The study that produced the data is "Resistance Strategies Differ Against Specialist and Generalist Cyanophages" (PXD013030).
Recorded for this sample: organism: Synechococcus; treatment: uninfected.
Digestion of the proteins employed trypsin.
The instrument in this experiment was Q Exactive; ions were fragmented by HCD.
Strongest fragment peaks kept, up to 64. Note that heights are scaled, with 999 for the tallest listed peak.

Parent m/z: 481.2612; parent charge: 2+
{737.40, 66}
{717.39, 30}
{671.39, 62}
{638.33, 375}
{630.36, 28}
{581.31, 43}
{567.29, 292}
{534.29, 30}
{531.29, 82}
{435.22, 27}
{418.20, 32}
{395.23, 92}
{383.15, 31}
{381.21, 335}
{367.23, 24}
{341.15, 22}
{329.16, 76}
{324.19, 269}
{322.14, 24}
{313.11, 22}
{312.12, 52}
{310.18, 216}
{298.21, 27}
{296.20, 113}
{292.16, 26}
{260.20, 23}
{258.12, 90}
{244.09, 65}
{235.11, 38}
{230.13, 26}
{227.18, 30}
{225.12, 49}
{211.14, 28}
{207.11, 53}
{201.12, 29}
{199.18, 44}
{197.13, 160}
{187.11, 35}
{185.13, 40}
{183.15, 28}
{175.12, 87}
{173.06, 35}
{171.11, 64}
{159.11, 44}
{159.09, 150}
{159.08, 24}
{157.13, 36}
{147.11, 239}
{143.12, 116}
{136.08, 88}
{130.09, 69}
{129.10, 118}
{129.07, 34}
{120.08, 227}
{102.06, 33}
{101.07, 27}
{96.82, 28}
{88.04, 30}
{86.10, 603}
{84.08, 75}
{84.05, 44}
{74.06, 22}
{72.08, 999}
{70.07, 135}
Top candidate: [-17.0265]-QLVAWAYK [99%]
Mods: cyclisation to pyroglutamate on the N-terminus; Chemical formula: C48H68N10O11; Explained intensity: 76%; Cleavages seen: 6 of 7; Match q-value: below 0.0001; Precursor neutral mass: 960.508 Da; Order taken from the database: Q1-L2
Assigned peaks: y1 (147.11); y2 (310.18); y3 (381.21); y4 (567.29); y5 (638.33); y6 (737.40); b2 (225.12); b3 (324.19); b4 (395.23); b5 (581.31); y1-H2O (129.10); y1-NH3 (130.09); y2-H2O (292.16); b2-H2O (207.11); a1 (84.05); a2 (197.13); a3 (296.20); a4 (367.23); int(VA-CO) (143.12); int(VA) (171.11); int(AW-CO) (230.13); int(AY) (235.11); int(AW) (258.12); int(AWA) (329.16); Imm-V (72.08); Imm-K-NH3 (84.08); Imm-L/I (86.10); Imm-Q (101.07); Imm-Y (136.08); Imm-W (159.09)